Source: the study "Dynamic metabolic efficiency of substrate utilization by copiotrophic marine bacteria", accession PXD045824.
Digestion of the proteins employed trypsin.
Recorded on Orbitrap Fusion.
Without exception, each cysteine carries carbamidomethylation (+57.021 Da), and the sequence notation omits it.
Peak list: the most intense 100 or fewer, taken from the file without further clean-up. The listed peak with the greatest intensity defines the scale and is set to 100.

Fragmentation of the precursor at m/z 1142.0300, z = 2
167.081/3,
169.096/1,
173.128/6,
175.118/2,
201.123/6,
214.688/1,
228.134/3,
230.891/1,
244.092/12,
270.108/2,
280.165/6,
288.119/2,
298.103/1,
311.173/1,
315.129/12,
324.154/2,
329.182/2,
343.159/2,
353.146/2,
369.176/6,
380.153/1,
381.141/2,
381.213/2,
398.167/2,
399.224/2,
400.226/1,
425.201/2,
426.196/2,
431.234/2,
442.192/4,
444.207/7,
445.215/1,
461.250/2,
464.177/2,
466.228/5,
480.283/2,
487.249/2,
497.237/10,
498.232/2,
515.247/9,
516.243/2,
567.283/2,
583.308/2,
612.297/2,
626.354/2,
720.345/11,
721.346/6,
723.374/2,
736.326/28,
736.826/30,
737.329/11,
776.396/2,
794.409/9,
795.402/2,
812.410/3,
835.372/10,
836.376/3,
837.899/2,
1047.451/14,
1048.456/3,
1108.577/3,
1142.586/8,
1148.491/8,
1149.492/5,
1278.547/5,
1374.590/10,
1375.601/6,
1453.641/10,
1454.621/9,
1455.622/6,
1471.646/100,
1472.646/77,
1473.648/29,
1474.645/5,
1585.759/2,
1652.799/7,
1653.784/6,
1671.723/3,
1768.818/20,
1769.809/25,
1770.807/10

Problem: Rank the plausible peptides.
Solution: TVQDAPSLPPETPDDMASNAAR
Estimated probability: 0.99

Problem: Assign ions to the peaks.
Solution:
1471.646  y14
1472.646  y14 iso1
736.826  y14^2 iso1
1473.648  y14 iso2
736.326  y14^2
1769.809  y17 iso1
1768.818  y17
1047.451  y10
315.129  QDA internal
244.092  QD internal
720.345  y7
737.329  y14^2 iso2
835.372  y8
1770.807  y17 iso2
497.237  b5-H2O
1453.641  y14-H2O
1374.590  y13
515.247  b5
1454.621  y14-NH3
794.409  b8-H2O
1148.491  y11
444.207  b4
721.346  y7 iso1
173.128  a2
1455.622  y14-NH3 iso1
1375.601  y13 iso1
201.123  b2
1474.645  y14 iso3
1149.492  y11 iso1
812.410  b8
1048.456  y10 iso1
836.376  y8 iso1
228.134  VQ internal
329.182  b3
425.201  PPET internal
175.118  y1
343.159  VQD internal
487.249  a5
612.297  b6
324.154  PPE internal
431.234  y4
426.196  b4-H2O
311.173  b3-H2O
445.215  b4 iso1
169.096  AP internal

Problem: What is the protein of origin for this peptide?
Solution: Transcriptional regulator, ArsR family (SPOA0427, Q5LKF4, Ruegeria pomeroyi), residues 2 to 23.

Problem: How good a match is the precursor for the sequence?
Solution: A theoretical m/z of 1142.0315 puts the error at -1.3 ppm.

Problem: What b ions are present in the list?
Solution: b2, b3, b4, b5, b6 and b8.

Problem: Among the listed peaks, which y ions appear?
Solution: y1, y4, y7, y8, y10, y11, y13, y14 and y17.